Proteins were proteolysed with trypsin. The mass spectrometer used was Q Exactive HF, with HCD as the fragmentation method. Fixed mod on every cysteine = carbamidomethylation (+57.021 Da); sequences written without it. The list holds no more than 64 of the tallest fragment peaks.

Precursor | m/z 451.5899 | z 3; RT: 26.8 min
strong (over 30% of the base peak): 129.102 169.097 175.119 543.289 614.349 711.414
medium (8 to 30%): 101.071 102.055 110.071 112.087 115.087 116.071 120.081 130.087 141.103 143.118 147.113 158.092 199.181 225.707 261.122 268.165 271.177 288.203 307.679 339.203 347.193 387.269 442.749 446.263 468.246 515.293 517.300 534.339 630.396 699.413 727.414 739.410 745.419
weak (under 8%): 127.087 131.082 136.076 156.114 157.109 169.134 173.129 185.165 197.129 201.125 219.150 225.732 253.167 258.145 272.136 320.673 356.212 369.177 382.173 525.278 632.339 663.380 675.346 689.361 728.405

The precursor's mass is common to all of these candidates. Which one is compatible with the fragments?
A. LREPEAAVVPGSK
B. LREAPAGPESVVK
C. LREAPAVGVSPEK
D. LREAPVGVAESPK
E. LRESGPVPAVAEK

E - LRESGPVPAVAEK. Ion types: b and y; matched: 1 for A, 2 for B, 1 for C, 1 for D and 9 for E.

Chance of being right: 99%
Explained peaks:
imm E 102.055
imm R-NH3 112.087
b2-NH3 2+ 127.087
y1-H2O 129.102
y1-NH3 130.087
y1 147.113
b2-NH3 253.167
y2-H2O 258.145
int(VPA) 268.165
y6 2+ 307.679
b6 2+ 320.673
int(PAVA) 339.203
y3 347.193
y4 446.263
int(PAVAE) 468.246
a5 515.293
y5 517.300
b5-H2O 525.278
b5 543.289
y6 614.349
a7 711.414
b7 739.410